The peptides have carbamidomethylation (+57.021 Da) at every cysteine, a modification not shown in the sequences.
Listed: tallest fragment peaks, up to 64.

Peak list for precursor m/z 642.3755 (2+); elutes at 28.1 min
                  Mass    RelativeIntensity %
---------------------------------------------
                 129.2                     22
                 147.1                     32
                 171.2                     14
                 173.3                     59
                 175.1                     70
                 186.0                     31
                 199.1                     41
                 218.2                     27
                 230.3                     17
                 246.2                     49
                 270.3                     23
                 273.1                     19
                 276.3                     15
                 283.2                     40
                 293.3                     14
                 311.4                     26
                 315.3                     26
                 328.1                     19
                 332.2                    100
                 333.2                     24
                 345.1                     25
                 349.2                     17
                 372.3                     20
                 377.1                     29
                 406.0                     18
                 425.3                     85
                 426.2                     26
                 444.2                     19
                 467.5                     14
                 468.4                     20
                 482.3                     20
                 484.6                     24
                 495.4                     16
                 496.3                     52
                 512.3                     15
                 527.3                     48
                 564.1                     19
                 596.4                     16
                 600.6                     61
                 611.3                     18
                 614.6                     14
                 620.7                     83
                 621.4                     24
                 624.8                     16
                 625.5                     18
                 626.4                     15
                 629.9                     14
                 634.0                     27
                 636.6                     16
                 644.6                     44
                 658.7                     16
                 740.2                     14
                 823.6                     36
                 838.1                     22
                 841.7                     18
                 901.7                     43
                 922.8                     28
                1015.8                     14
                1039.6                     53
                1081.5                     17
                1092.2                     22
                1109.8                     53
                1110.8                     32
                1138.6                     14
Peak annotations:
173.3 → b2
175.1 → y1
270.3 → y2-H2O
345.1 → b4
444.2 → b5
467.5 → y4-NH3
484.6 → y4
644.6 → b7
1109.8 → b11
1110.8 → b11 isotope
Plausible peptides:
1) TAATVAERPVLR - 98%
Modifications: none; Monoisotopic mass: 1282.7357 Da; Error: +0.6 ppm; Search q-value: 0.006; Source protein: Uroporphyrinogen decarboxylase (hemE, B7KUD0); Taxon: Methylorubrum extorquens; Observed mass: 1282.736 Da; Residues whose order the peaks leave open: T1-A2, A3-T4, A6-E7, P9-L11

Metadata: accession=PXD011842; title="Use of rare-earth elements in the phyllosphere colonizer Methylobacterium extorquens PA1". The sample was prepared from Methylorubrum extorquens PA1. Conditions of this sample: strain: PA1; material: bacterial cells. Protein cleavage by trypsin. Instrument: Orbitrap Fusion, HCD. Low-resolution MS/MS; allow 0.5 m/z on fragment masses.